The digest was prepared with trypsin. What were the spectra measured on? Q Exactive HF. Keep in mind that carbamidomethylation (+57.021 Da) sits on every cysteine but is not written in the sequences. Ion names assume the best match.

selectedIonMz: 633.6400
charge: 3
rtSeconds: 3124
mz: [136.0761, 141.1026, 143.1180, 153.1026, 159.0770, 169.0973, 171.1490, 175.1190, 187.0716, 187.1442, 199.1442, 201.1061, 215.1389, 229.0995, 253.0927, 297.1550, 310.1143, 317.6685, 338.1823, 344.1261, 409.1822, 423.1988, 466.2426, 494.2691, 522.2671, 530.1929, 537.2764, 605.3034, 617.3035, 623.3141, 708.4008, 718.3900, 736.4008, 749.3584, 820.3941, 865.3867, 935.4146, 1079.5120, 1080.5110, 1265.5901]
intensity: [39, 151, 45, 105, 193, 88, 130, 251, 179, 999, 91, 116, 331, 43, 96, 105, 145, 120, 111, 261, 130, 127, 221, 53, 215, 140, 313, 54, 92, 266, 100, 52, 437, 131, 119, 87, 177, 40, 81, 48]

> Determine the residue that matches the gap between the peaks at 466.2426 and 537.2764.
The interval measures 71.0338 and matches alanine (A), residue mass 71.0371.

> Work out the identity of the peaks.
{"136.08": "imm. Y", "141.10": "int(PA-CO)", "159.08": "int(DA-CO)", "169.10": "int(PA)", "175.12": "y1", "187.07": "int(DA)", "187.14": "a2", "201.11": "int(PM-CO)", "215.14": "b2", "229.10": "int(PM)", "253.09": "int(HD)", "297.16": "int(PAQ)", "310.11": "int(GHD)", "317.67": "y5++", "338.18": "y2", "344.13": "int(PMD)", "409.18": "int(VGHD)", "423.20": "int(GHDL)", "466.24": "y3", "530.19": "int(PMDAD)", "537.28": "y4", "605.30": "b6-H2O", "617.30": "y5-NH3", "623.31": "b6", "708.40": "a7", "718.39": "b7-H2O", "736.40": "b7", "749.36": "y6", "820.39": "y7", "935.41": "y8", "1079.51": "b10", "1265.59": "b12"}

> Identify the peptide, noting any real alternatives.
TLVGHDLPMDADPAQYR - high, 99%

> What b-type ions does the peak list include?
b2, b6, b7, b10 and b12.

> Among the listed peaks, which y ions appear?
y1, y2, y3, y4, y5, y6, y7 and y8.

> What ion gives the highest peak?
m/z 187.1442 is due to a2, that is, the first 2 residues (TL), charge 1+, minus CO.